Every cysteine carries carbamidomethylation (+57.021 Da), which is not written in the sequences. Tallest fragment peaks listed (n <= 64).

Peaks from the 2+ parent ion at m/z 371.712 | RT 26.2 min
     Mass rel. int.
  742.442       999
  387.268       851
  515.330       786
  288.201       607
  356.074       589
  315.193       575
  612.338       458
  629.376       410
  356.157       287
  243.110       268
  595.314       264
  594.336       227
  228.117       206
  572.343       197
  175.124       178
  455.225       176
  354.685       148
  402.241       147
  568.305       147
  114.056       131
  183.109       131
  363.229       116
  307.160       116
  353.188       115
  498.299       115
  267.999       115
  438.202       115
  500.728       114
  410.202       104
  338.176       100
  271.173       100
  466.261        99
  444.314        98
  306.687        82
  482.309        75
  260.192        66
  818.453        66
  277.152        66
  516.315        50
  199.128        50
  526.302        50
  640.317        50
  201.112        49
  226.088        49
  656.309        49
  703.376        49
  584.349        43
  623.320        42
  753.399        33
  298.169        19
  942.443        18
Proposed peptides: {"(+42.01)-AGQGVLR": 0.65, "(+42.01)-AGGQVLR": 0.30}
Two adjacent residues could be the other way round.
Measured neutral mass: 741.409 Da
Explained peaks for the leading candidate: 387.27 [y3]; 288.20 [y2]; 315.19 [y6^2]; 612.34 [y6-NH3]; 629.38 [y6]; 356.16 [b4]; 243.11 [int(GQG)]; 572.34 [y5]; 175.12 [y1]; 455.23 [b5]; 568.31 [b6]; 114.06 [b1]; 438.20 [b5-NH3]; 271.17 [y2-NH3]; 306.69 [y6-NH3^2]

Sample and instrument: Digestion protease: trypsin.